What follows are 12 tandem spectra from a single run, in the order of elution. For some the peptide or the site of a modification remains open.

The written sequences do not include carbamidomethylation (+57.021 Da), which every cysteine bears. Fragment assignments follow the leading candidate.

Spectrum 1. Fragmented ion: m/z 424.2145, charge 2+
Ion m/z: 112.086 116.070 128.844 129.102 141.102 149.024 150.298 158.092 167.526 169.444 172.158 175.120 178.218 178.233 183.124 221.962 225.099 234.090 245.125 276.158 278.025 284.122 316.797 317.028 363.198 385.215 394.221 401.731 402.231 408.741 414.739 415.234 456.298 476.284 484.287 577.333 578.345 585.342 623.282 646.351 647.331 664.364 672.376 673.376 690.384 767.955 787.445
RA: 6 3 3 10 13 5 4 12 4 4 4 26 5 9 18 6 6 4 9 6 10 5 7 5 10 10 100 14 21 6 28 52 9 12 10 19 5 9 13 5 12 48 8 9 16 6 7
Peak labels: no ion series assigned
First choice: none found

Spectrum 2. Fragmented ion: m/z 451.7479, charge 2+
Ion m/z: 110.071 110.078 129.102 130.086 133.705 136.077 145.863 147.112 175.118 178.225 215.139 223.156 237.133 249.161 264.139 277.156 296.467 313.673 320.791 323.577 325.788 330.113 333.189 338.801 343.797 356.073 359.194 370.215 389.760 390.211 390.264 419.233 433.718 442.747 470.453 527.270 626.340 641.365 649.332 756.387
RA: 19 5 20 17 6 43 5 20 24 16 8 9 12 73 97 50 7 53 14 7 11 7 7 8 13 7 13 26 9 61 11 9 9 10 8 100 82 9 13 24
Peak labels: 110.07 -> immonium H, 136.08 -> immonium Y, 175.12 -> y1, 249.16 -> a2, 264.14 -> y5++, 277.16 -> b2, 313.67 -> y6++, 333.19 -> y3, 370.22 -> y7++, 390.21 -> y4, 442.75 -> p-H2O++, 527.27 -> y5, 626.34 -> y6
First choice: YLVHGSAR [probable]
Calculated mass: 901.4770 Da
Mass error: +4.7 ppm
Backbone bonds with an ion: 6 of 7
Protein's organism: Mus musculus
Order taken from the database: S6-A7

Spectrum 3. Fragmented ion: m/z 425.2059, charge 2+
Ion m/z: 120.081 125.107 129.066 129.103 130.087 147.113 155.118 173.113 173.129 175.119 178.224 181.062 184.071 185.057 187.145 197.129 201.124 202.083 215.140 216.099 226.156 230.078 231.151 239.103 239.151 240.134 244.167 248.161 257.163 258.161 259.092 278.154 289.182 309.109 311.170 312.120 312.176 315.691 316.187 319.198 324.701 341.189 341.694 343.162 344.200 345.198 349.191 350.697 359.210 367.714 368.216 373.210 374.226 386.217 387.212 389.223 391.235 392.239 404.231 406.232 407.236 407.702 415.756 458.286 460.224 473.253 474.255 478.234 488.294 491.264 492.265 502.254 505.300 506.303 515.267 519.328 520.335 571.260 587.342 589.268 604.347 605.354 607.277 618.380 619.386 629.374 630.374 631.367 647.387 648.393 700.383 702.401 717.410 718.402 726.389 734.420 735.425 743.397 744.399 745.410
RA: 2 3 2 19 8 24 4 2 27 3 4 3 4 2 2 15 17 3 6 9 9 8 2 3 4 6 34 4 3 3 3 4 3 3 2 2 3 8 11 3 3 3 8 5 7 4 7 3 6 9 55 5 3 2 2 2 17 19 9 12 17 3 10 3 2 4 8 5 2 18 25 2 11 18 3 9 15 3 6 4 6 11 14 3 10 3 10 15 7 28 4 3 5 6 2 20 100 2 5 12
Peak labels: 129.10 -> y1-H2O, 130.09 -> y1-NH3, 147.11 -> y1, 215.14 -> a2, 278.15 -> y2, 349.19 -> y3, 460.22 -> y4-H2O, 478.23 -> y4, 589.27 -> y5-H2O, 607.28 -> y5
First choice: EIEEAMK [probable]
Calculated mass: 848.3950 Da
Mass error: +2.7 ppm
Backbone bonds with an ion: 5 of 6
Protein's organism: Mus musculus
Order taken from the database: E1-I2
Further peaks fit a co-eluting peptide: NDLVSATK (2+), giving 230.08 -> b2, 248.16 -> y2, 319.20 -> y3, 343.16 -> b3, 406.23 -> y4, 505.30 -> y5, 618.38 -> y6

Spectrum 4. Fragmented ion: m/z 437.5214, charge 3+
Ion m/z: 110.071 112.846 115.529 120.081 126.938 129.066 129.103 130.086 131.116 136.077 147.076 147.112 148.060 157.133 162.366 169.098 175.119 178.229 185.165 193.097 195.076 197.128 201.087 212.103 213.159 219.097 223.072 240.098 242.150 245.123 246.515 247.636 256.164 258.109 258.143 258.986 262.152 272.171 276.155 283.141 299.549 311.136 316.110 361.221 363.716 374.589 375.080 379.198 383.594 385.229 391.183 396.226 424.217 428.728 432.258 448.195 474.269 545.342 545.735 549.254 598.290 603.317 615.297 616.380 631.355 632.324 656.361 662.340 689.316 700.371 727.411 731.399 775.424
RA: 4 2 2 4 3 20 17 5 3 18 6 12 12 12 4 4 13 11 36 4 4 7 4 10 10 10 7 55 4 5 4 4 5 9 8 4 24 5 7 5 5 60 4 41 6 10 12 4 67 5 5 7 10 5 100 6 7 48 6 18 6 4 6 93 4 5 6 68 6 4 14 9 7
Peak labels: no ion series assigned
First choice: not identified

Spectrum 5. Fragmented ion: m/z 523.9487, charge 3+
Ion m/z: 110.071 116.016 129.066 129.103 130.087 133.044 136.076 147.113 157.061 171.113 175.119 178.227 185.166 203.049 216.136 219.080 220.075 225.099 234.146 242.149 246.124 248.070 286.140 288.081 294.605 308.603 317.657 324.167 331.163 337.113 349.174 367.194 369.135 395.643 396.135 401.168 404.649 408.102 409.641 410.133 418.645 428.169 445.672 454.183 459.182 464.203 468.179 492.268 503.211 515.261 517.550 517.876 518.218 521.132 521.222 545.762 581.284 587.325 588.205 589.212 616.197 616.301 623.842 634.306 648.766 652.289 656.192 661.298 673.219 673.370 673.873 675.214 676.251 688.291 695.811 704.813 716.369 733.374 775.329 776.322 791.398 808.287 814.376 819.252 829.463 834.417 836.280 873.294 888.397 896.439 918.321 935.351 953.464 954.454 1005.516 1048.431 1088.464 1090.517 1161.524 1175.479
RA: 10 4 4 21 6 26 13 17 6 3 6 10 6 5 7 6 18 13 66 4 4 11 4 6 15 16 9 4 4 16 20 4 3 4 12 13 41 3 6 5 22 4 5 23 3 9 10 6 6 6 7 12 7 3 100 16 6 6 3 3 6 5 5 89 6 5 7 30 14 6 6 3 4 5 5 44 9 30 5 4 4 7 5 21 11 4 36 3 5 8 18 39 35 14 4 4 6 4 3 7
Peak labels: no ion series assigned
First choice: unidentified
A peptide near this m/z would explain some peaks: CSCAHGYVLGDDSK (3+), giving 147.11 -> y1, 234.15 -> y2, 248.07 -> b2, 349.17 -> y3, 408.10 -> b3, 521.22 -> y5, 616.20 -> b5, 634.31 -> y6, 673.22 -> b6, 733.37 -> y7, 836.28 -> b7, 896.44 -> y8, 935.35 -> b8, 953.46 -> y9, 1048.43 -> b9, 1090.52 -> y10

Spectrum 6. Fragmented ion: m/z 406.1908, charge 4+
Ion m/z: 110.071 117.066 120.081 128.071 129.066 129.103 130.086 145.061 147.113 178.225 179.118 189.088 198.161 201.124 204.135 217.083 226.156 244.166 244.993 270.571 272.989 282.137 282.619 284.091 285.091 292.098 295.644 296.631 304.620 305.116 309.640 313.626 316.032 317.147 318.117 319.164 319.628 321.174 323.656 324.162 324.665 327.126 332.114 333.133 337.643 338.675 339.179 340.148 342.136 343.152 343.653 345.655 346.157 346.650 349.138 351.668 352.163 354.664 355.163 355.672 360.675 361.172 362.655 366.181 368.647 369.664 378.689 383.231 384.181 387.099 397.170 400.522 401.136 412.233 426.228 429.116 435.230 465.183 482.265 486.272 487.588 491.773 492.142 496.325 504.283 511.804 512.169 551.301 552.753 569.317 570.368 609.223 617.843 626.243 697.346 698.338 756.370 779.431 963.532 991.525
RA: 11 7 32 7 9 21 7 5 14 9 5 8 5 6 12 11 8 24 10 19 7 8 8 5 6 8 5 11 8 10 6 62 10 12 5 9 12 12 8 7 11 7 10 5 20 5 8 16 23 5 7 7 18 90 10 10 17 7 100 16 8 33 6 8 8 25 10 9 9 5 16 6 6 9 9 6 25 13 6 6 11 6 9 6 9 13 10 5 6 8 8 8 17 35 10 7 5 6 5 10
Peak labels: no ion series assigned
First choice: not identified

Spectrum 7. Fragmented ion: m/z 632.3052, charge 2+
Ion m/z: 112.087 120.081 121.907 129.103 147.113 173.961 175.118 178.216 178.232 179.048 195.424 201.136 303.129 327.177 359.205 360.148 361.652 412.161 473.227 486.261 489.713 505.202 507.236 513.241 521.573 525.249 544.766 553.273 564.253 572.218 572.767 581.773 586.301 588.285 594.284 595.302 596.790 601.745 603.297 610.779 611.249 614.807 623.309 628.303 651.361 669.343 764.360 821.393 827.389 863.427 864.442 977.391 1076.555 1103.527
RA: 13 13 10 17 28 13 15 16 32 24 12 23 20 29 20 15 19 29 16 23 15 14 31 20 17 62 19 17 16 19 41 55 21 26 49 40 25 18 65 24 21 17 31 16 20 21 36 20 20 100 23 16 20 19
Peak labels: no ion series assigned
First choice: unassigned

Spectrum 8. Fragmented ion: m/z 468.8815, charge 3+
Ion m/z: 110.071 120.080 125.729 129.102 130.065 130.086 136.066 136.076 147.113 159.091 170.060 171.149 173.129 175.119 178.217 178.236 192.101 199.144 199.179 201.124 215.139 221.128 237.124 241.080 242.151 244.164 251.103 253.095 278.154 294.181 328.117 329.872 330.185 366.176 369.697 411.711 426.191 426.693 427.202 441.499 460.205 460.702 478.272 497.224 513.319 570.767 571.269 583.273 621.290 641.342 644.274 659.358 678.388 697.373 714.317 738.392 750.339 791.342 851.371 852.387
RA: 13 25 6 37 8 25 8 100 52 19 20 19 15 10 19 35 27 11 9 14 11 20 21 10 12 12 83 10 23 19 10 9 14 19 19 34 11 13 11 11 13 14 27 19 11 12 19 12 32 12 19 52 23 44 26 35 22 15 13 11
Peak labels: 110.07 -> immonium H, 120.08 -> immonium F, 129.10 -> y1-H2O, 130.09 -> y1-NH3, 136.08 -> immonium Y, 147.11 -> y1, 237.12 -> a2, 426.19 -> y7++, 497.22 -> y9++, 570.77 -> y10++, 583.27 -> y5, 621.29 -> y11++, 714.32 -> y6, 851.37 -> y7
First choice: YTFAAHMDGTYK [probable]
Calculated mass: 1403.6180 Da
Mass error: +3.3 ppm
Backbone bonds with an ion: 7 of 11
Protein's organism: Mus musculus
Order taken from the database: D8-Y11

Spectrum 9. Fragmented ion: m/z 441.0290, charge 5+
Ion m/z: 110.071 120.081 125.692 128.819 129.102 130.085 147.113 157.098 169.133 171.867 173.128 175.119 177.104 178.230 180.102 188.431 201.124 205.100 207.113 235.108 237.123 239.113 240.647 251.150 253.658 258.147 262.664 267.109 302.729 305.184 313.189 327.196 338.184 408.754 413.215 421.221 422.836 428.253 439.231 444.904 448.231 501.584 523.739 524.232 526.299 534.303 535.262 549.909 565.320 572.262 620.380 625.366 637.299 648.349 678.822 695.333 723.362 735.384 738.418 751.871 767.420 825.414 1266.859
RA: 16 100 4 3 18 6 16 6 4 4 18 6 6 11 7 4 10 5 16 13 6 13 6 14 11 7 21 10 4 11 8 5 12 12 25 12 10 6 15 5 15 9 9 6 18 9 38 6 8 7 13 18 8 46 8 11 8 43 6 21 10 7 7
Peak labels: no ion series assigned
First choice: no confident match

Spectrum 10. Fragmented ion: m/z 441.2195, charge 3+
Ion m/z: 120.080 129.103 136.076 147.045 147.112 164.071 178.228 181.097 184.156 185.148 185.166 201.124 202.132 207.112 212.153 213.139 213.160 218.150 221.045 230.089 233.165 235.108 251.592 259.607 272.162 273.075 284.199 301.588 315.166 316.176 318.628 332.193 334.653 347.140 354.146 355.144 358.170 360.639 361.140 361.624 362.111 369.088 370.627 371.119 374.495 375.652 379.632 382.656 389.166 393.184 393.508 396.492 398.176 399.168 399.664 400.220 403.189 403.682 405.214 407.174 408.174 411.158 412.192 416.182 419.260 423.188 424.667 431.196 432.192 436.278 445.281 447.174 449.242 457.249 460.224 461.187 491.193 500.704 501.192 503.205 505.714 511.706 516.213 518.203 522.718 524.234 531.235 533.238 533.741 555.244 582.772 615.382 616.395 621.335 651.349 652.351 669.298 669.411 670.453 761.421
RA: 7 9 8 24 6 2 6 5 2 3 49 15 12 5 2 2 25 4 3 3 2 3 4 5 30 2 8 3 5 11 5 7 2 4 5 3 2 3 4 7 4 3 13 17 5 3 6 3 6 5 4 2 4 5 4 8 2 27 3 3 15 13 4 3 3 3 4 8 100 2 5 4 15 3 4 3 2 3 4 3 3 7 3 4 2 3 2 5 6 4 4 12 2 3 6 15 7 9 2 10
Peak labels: no ion series assigned
First choice: unknown

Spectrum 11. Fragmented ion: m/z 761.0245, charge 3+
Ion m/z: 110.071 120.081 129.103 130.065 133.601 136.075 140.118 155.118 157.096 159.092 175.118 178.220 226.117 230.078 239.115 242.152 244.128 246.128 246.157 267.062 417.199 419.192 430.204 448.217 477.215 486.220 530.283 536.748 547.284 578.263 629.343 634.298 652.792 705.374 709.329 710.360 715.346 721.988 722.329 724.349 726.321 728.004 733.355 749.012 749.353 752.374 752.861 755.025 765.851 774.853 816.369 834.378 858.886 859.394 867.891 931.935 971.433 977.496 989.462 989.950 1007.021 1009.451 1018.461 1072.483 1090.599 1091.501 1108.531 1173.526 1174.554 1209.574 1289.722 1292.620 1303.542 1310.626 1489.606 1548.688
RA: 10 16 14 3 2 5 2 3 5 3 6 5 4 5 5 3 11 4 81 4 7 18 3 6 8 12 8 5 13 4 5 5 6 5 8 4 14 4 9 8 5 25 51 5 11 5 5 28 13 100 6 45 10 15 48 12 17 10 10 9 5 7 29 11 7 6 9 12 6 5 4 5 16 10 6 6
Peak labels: 110.07 -> immonium H, 120.08 -> immonium F, 129.10 -> a2, 157.10 -> b2, 159.09 -> immonium W, 175.12 -> y1, 239.12 -> internal TH, 244.13 -> internal DK, 246.16 -> y2, 419.19 -> b4, 448.22 -> internal GFDK, 477.22 -> y8-H2O++, 486.22 -> y8++, 536.75 -> y9++, 547.28 -> b5, 578.26 -> y10-H2O++, 652.79 -> y11++, 705.37 -> a6, 715.35 -> b6-H2O, 724.35 -> b12++, 726.32 -> y12++, 728.00 -> y18+++, 733.36 -> b6, 755.03 -> p-H2O+++, 765.85 -> b13-H2O++, 774.85 -> y13++, 816.37 -> y7-H2O, 834.38 -> y7, 858.89 -> y14-H2O++, 859.39 -> b14-NH3++, 867.89 -> b14++, 931.94 -> y15++, 971.43 -> y8, 977.50 -> b8, 989.46 -> y16++, 1009.45 -> b17-H2O++, 1018.46 -> b17++, 1072.48 -> y9, 1091.50 -> y18++, 1108.53 -> b9, 1173.53 -> y10, 1209.57 -> b10, 1292.62 -> b11-H2O, 1310.63 -> b11, 1548.69 -> y13
First choice: VGFDKWPFMTTHTWGEDAR [secure]
Calculated mass: 2280.0422 Da
Mass error: +4.1 ppm
Backbone bonds with an ion: 15 of 18
Protein's organism: Mus musculus
Order taken from the database: T13-W14, G15-D17

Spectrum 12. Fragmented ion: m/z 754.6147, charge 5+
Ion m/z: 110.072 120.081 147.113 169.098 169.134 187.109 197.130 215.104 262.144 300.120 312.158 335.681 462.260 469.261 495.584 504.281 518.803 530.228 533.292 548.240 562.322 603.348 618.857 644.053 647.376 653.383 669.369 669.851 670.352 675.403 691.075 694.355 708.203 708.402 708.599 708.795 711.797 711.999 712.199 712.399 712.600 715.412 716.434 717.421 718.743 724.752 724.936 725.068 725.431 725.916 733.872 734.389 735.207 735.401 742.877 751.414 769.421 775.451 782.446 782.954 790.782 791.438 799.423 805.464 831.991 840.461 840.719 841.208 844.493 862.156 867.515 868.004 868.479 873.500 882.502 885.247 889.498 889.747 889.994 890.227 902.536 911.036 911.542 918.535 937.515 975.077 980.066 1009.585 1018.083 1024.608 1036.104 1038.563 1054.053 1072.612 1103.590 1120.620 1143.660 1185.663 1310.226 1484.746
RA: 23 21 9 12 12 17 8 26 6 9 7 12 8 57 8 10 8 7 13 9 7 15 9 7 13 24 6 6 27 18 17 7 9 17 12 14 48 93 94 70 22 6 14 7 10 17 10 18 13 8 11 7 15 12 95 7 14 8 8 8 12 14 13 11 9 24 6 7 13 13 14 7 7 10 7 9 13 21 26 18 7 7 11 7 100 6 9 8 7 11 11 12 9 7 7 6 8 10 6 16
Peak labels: 110.07 -> immonium H, 120.08 -> immonium F, 147.11 -> y1, 187.11 -> a2, 215.10 -> b2, 262.14 -> y2, 300.12 -> internal PSD, 312.16 -> b3, 335.68 -> y6++, 462.26 -> y4, 469.26 -> y9++, 495.58 -> y14+++, 533.29 -> y5, 548.24 -> internal PSDFT, 669.37 -> b12++, 670.35 -> y6, 694.36 -> y13++, 711.80 -> y33^5, 712.00 -> y33^5 isotope, 712.20 -> y33^5 2nd isotope, 712.40 -> y33^5 3rd isotope, 724.75 -> b20+++, 725.92 -> b13++, 733.87 -> y14-H2O++, 742.88 -> y14++, 751.41 -> y7-H2O, 769.42 -> y7, 782.45 -> b14++, 782.95 -> b14++ isotope, 799.42 -> y15++, 831.99 -> b15++, 840.46 -> y8, 862.16 -> b24+++, 873.50 -> b16-H2O++, 882.50 -> b16++, 937.52 -> y9, 1009.59 -> b9-NH3, 1018.08 -> b19++, 1038.56 -> y10, 1054.05 -> y20++, 1103.59 -> y21++, 1185.66 -> y33+++, 1484.75 -> y14
First choice: VDPVNFKLLSHSLLVTLASHLPSDFTPAVHASLDK [secure]
Calculated mass: 3768.0250 Da
Mass error: +3.2 ppm
Backbone bonds with an ion: 21 of 34
Protein's organism: Bos taurus
Order taken from the database: V1-D2, V4-S12, L17-S19, S23-D24, S32-L33
Further peaks fit a co-eluting peptide: VVHAVEVALATFNAESNGSYLQLVEISR (4+), giving 504.28 -> y4, 603.35 -> y5, 716.43 -> y6, 805.46 -> b8, 844.49 -> y7

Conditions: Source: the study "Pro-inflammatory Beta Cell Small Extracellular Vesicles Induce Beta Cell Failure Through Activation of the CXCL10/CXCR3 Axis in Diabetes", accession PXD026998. The sample material stems from Mus musculus. The sample: strain: MIN6; material: small extracellular vesicles from beta cells. Digestion of the proteins employed trypsin. Peptides were fragmented with HCD and the spectra were recorded on Orbitrap Fusion Lumos.